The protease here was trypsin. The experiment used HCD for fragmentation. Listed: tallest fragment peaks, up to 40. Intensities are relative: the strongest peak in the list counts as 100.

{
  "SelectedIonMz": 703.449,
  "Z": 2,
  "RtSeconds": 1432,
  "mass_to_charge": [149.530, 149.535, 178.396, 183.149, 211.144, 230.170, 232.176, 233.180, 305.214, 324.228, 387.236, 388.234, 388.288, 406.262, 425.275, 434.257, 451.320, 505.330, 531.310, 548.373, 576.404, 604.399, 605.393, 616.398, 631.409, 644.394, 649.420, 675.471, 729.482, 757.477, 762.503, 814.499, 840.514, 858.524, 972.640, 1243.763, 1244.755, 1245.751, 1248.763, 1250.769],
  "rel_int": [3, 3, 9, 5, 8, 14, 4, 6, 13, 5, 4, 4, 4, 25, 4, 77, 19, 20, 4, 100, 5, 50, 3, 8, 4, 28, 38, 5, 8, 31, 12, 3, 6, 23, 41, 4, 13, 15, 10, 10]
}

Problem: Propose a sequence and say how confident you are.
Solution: (+304.21)-EPLITPK(+304.21)
Confidence: almost certain, 99%
Lower-ranked matches: none in contention

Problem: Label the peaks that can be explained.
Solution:
- 451.320: y1
- 548.373: y2
- 649.420: y3
- 762.503: y4
- 972.640: y6
- 434.257: b1
- 531.310: b2
- 644.394: b3
- 757.477: b4
- 858.524: b5
- 631.409: y3-H2O
- 840.514: b5-H2O
- 406.262: a1
- 616.398: a3
- 729.482: a4
- 183.149: internal-PL-CO
- 211.144: internal-PL
- 324.228: internal-PLI
- 425.275: internal-PLIT
- 305.214: cleaved tag